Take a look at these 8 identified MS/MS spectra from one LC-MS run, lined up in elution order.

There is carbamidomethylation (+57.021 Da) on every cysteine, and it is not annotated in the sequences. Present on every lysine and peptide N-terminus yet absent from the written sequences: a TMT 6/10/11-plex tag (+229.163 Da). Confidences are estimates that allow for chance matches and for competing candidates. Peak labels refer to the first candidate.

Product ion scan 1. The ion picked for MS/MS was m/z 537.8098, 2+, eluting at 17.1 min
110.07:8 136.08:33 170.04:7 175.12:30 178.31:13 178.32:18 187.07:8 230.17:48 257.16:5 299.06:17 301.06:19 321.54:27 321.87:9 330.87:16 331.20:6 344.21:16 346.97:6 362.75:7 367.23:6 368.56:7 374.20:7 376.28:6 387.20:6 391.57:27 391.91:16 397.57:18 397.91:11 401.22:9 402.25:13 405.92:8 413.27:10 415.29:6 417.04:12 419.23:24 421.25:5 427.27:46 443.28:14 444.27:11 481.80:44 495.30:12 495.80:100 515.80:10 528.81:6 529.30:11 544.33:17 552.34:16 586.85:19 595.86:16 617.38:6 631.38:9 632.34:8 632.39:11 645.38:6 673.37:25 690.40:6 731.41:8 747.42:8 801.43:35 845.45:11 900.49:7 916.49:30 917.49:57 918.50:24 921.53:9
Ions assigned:
mz,ion
175.12,y1 +R
402.25,y3 +QV
632.34,y5 +TE
731.41,y6 +V
344.21,b1 +N
443.28,b2 +V
544.33,b3 +T
673.37,b4 +E
801.43,b5 +Q
257.16,y2-NH3
415.29,a2
645.38,a4
528.81,precursor-H2O(2+)
529.30,precursor-NH3(2+)
230.17,cleaved tag
Proposed sequence: NVTEQVR
Posterior probability: 0.99
Modified residues: only the fixed ones
Stretches of unproven order: none

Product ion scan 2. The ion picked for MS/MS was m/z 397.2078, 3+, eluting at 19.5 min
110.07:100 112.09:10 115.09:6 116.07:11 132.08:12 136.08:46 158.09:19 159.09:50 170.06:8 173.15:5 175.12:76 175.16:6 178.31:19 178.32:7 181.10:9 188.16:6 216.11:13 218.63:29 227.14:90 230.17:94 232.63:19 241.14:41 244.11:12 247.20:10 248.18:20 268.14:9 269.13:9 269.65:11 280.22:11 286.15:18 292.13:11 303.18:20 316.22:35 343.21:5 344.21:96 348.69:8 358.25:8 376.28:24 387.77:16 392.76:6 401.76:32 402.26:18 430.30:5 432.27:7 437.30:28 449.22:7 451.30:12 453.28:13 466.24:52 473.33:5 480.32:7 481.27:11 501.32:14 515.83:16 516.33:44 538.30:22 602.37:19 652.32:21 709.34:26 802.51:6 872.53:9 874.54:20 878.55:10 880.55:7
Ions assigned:
mz,ion
175.12,y1 +R
303.18,y2 +Q
466.24,y3 +Y
652.32,y4 +W
709.34,y5 +G
344.21,b1 +N
481.27,b2 +H
241.14,b2(2+)
538.30,b3 +G
269.65,b3(2+)
158.09,y1-NH3
286.15,y2-NH3
449.22,y3-NH3
232.63,b2-NH3(2+)
316.22,a1
453.28,a2
216.11,int GW-CO
244.11,int GW
292.13,int YQ
110.07,Imm-H
112.09,Imm-R-NH3
136.08,Imm-Y
159.09,Imm-W
230.17,cleaved tag
Proposed sequence: NHGWYQR
Posterior probability: 0.99
Modified residues: only the fixed ones
Stretches of unproven order: none

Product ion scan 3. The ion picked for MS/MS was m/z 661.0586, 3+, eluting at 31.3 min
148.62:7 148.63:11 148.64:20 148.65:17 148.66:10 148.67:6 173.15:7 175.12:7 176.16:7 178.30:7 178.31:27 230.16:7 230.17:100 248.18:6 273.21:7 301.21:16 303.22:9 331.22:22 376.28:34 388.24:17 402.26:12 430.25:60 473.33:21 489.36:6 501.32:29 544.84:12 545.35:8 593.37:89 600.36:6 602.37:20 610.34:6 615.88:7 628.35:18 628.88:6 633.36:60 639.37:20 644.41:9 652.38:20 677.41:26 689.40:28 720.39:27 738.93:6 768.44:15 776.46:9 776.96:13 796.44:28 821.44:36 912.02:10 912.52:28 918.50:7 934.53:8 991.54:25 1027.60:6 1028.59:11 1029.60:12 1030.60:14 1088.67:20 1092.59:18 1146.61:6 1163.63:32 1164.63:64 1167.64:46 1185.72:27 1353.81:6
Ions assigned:
mz,ion
376.28,y1 +K
1088.67,y5
544.84,y5(2+)
1185.72,y6 +P
593.37,y6(2+)
628.88,y7(2+) +A
1353.81,y8 +P
677.41,y8(2+)
776.46,y10(2+) +PT
301.21,b1 +A
430.25,b2 +E
628.35,b4 +PT
796.44,b6 +PA
738.93,b10(2+)
610.34,b4-H2O
273.21,a1
402.26,a2
600.36,a4
768.44,a6
230.17,cleaved tag
776.96,y10(2+) isotope
Proposed sequence: AEPTPAPPKEEK
Posterior probability: 0.99
Modified residues: only the fixed ones
Stretches of unproven order: P3-T4, P8-E10
Probably mixed in: TGITSPCK, 2+, precursor 661.38. Ions: b2 388.24, b3 501.32, b4 602.37, y3 633.36, b5 689.40, y4 720.39, y5 821.44, y6 934.53, y7 991.54

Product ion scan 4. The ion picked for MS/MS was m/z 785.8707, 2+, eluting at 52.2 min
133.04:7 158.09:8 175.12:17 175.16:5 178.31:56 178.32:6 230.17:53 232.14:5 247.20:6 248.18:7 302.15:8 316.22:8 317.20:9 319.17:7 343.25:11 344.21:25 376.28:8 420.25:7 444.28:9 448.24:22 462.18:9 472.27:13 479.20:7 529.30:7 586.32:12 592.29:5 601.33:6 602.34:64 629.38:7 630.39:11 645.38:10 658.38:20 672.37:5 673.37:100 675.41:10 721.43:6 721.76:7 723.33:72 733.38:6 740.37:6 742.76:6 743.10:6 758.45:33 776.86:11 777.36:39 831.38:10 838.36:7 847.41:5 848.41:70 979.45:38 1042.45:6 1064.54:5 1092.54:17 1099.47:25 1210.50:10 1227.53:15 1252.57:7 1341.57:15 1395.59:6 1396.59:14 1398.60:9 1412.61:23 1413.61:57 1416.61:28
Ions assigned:
mz,ion
175.12,y1 +R
232.14,y2 +G
319.17,y3 +S
479.20,y4 +C
592.29,y5 +I
723.33,y6 +M
838.36,y7 +D
1042.45,y9 +GF
1099.47,y10 +G
1227.53,y11 +Q
344.21,b1 +N
472.27,b2 +Q
529.30,b3 +G
586.32,b4 +G
733.38,b5 +F
848.41,b6 +D
979.45,b7 +M
1092.54,b8 +I
1252.57,b9 +C
158.09,y1-NH3
302.15,y3-NH3
462.18,y4-NH3
1210.50,y11-NH3
831.38,b6-NH3
316.22,a1
444.28,a2
1064.54,a8
776.86,precursor-H2O(2+)
777.36,precursor-NH3(2+)
133.04,Imm-C(cam)
230.17,cleaved tag
Proposed sequence: NQGGFDMICSGR
Posterior probability: 0.99
Modified residues: only the fixed ones
Stretches of unproven order: none

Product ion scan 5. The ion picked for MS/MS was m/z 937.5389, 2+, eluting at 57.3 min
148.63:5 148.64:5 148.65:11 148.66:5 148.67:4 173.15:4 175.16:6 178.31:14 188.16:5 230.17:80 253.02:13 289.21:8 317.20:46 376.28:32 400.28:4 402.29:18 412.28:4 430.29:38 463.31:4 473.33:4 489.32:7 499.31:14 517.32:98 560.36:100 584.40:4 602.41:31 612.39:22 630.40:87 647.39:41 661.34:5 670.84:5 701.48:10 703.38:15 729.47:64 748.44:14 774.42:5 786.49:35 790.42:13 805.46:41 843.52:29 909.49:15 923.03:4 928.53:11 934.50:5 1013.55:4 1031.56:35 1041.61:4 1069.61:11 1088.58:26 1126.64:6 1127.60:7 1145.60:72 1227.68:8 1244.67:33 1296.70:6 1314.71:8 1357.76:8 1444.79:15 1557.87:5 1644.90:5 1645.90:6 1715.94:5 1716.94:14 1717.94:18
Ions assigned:
mz,ion
376.28,y1 +K
463.31,y2 +S
560.36,y3 +P
647.39,y4 +S
748.44,y5 +T
805.46,y6 +G
934.50,y7 +E
1031.56,y8 +P
1088.58,y9 +G
1145.60,y10 +G
1244.67,y11 +V
1357.76,y12 +I
1444.79,y13 +S
1557.87,y14 +I
317.20,b1 +S
430.29,b2 +I
517.32,b3 +S
630.40,b4 +I
729.47,b5 +V
786.49,b6 +G
843.52,b7 +G
1069.61,b9 +PE
1126.64,b10 +G
1227.68,b11 +T
1314.71,b12 +S
1013.55,y8-H2O
1127.60,y10-H2O
412.28,b2-H2O
499.31,b3-H2O
612.39,b4-H2O
1296.70,b12-H2O
289.21,a1
402.29,a2
489.32,a3
602.41,a4
701.48,a5
1041.61,a9
928.53,precursor-H2O(2+)
230.17,cleaved tag
Proposed sequence: SISIVGGPEGTSPSK
Posterior probability: 0.99
Modified residues: only the fixed ones
Stretches of unproven order: none

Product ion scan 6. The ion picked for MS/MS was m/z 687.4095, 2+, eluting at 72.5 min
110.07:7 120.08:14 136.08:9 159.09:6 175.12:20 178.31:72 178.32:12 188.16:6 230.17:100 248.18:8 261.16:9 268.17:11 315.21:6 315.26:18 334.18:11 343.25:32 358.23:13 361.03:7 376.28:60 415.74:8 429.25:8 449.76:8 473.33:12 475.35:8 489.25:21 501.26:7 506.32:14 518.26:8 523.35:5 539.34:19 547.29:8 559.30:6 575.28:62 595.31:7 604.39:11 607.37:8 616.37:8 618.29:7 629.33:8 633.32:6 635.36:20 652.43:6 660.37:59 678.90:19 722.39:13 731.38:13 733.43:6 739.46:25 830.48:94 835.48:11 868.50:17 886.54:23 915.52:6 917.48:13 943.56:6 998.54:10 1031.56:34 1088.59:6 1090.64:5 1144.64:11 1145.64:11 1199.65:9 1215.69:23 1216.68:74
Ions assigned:
mz,ion
376.28,y1 +K
539.34,y2 +Y
652.43,y3 +L
739.46,y4 +S
868.50,y5 +E
1031.56,y6 +Y
343.25,b1 +L
506.32,b2 +Y
635.36,b3 +E
722.39,b4 +S
835.48,b5 +L
998.54,b6 +Y
315.26,a1
607.37,a3
678.90,precursor-NH3(2+)
136.08,Imm-Y
230.17,cleaved tag
Proposed sequence: LYESLYK
Posterior probability: 0.99
Modified residues: only the fixed ones
Stretches of unproven order: none
Probably mixed in: GSDELVSLGLR, 2+, precursor 687.89. Ions: y1 175.12, b3 489.25, b4 618.29, b5 731.38, y8 886.54, b7 917.48, y10 1088.59

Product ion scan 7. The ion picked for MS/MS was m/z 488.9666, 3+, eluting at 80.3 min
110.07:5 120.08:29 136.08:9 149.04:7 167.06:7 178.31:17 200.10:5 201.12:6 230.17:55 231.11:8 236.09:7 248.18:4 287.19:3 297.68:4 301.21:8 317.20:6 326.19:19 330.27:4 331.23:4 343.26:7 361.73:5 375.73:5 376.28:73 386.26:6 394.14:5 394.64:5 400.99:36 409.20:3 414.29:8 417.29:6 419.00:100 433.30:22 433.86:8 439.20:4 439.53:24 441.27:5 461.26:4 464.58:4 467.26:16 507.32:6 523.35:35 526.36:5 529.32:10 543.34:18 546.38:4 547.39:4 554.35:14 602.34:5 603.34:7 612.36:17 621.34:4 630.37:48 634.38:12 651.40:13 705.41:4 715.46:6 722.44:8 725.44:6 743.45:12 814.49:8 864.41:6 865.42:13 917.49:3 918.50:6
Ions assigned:
mz,ion
376.28,y1 +K
523.35,y2 +F
651.40,y3 +Q
722.44,y4 +A
301.21,b1 +A
414.29,b2 +I
543.34,b3 +E
630.37,b4 +S
743.45,b5 +I
814.49,b6 +A
634.38,y3-NH3
705.41,y4-NH3
612.36,b4-H2O
725.44,b5-H2O
715.46,a5
120.08,Imm-F
230.17,cleaved tag
Proposed sequence: AIESIAQFK
Posterior probability: 0.99
Modified residues: only the fixed ones
Stretches of unproven order: none
Probably mixed in: GPGLFTDIGK, 3+, precursor 488.29. Ions: y2 433.30, b3 441.27, y3 546.38, b4 554.35, b7 917.49

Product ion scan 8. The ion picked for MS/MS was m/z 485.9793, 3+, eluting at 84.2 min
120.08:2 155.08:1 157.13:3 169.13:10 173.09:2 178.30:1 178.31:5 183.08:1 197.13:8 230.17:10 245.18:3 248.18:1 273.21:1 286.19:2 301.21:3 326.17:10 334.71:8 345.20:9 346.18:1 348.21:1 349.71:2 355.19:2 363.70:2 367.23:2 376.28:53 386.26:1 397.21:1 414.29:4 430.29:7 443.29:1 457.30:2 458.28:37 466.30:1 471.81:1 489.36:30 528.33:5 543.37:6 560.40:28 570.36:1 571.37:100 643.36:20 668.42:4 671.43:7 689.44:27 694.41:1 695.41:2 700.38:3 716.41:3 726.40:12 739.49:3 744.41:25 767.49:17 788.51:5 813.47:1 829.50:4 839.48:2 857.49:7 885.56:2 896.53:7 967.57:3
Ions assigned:
mz,ion
376.28,y1 +K
489.36,y2 +L
245.18,y2(2+)
560.40,y3 +A
689.44,y4 +E
788.51,y5 +V
885.56,y6 +P
443.29,y6(2+)
345.20,b1 +D
458.28,b2 +I
571.37,b3 +I
668.42,b4 +P
767.49,b5 +V
896.53,b6 +E
967.57,b7 +A
671.43,y4-H2O
430.29,a2
543.37,a3
739.49,a5
169.13,int PV-CO
197.13,int PV
326.17,int PVE
397.21,int PVEA
230.17,cleaved tag
Proposed sequence: DIIPVEALK
Posterior probability: 0.99
Modified residues: only the fixed ones
Stretches of unproven order: none

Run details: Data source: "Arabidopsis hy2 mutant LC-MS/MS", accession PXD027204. Sample species: Arabidopsis thaliana. Experimental condition: strain: Col-4; material: seedlings; genotype: wild type; medium: half-strength Murashige and Skoog, 1% sucrose, agar; fraction: 5. Protein digestion was performed with trypsin. The spectra come from Orbitrap Fusion Lumos, and fragmentation was by HCD.